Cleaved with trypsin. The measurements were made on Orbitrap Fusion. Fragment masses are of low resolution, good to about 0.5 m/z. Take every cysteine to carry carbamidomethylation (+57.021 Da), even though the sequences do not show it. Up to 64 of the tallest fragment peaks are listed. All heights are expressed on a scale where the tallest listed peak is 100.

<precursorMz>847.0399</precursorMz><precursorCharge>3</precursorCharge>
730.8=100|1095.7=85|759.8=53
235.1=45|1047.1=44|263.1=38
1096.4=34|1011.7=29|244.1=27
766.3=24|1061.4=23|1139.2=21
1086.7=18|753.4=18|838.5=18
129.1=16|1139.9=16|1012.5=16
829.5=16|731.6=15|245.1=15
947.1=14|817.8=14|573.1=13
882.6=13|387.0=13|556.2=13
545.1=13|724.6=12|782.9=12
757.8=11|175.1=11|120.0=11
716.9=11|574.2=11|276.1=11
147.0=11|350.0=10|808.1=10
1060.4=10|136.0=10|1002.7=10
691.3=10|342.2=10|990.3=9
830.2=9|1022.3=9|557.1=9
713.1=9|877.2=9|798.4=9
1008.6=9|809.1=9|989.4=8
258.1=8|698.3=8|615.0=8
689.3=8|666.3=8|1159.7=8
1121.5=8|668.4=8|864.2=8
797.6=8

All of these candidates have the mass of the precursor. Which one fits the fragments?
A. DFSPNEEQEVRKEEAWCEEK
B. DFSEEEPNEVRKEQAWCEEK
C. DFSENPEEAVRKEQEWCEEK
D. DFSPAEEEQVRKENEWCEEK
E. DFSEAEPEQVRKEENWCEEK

It's D: DFSPAEEEQVRKENEWCEEK. b and y ions matched: 11 for A, 8 for B, 9 for C, 13 for D and 9 for E.

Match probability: 99%
Labelled peaks:
120.0,immonium F
129.1,y1-H2O
147.0,y1
235.1,a2
258.1,y2-H2O
263.1,b2
276.1,y2
350.0,b3
730.8,y17^3+
759.8,y18^3+
817.8,y12^2+
830.2,b14^2+
882.6,y13^2+
947.1,y14^2+
1011.7,y15^2+
1047.1,y16^2+
1095.7,y17^2+
1139.2,y18^2+